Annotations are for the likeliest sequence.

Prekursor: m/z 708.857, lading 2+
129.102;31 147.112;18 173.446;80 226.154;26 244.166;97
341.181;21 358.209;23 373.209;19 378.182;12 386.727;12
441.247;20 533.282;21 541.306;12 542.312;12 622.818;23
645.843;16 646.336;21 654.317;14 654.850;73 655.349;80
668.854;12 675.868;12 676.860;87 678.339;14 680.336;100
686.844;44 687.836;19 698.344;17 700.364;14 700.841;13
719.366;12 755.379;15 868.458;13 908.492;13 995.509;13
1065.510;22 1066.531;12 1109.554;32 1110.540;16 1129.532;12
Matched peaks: nothing assigned
Leading candidate: unidentified

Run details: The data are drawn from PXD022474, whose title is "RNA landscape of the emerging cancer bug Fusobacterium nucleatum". The sample under study is from Fusobacterium nucleatum subsp. nucleatum ATCC 23726. Conditions of this sample: strain: ATCC 23726. enzyme=trypsin. MS/MS on Orbitrap Fusion, fragmentation by HCD.